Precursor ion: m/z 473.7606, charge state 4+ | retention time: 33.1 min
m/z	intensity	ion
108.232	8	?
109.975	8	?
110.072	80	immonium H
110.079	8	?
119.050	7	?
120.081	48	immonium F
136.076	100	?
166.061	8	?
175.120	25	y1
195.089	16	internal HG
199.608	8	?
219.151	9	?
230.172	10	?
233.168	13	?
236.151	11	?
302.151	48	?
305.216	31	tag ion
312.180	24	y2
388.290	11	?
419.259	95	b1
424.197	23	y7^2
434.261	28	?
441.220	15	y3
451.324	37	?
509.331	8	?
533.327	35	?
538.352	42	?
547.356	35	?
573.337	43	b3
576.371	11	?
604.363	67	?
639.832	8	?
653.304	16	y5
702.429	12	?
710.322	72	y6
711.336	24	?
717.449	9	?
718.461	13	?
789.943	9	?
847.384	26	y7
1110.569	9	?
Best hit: [TMTpro]-NPGVFLIHGPDEHR, high, 99%
Mods: a TMTpro tag on the N-terminus
Formula: C79[13C]7H131N23[15N]2O23
Error: +5.7 ppm
Explained intensity: 46%
Bonds covered: 8 of 13
From protein: Mannosyl-oligosaccharide 1,2-alpha-mannosidase IB (Man1a2, P39098)
Position in protein: 86-99
Taxon: Mus musculus
Precursor neutral mass: 1891.013 Da

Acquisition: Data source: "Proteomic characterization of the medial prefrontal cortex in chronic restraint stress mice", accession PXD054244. Species sampled: Mus musculus. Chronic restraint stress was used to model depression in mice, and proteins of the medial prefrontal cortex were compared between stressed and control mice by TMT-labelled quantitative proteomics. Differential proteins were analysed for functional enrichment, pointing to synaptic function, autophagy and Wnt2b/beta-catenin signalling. Conditions of this sample: material: medial prefrontal cortex. The digestion used trypsin. The data come from Orbitrap Fusion Lumos.